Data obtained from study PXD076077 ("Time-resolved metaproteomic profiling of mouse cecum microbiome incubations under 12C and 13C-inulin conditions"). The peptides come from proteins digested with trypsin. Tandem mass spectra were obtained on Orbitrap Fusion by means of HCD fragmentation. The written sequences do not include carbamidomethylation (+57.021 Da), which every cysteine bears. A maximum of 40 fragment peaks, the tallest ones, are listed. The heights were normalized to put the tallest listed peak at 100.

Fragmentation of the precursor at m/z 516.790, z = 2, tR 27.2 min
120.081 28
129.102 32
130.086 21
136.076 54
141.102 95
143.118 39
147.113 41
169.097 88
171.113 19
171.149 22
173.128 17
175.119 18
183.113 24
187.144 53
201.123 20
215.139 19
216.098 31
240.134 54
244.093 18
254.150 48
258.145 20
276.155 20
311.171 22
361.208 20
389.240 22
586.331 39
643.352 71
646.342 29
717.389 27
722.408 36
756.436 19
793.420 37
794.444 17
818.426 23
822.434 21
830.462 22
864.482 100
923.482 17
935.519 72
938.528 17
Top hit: PAAAGYLLEK
Match confidence: 99%
Mods: none
Chemical formula: C48H77N11O14
Share of listed intensity explained: 49%
Bonds covered: 7 of 9
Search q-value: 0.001
Residues the ladder does not order: G5-L7
Marked peaks: y1-H2O = 129.102, y1-NH3 = 130.086, imm(Y) = 136.076, a2 = 141.102, y1 = 147.113, b2 = 169.097, b3 = 240.134, y2-H2O = 258.145, y2 = 276.155, b4 = 311.171, y3 = 389.240, y6 = 722.408, y8 = 864.482, y9 = 935.519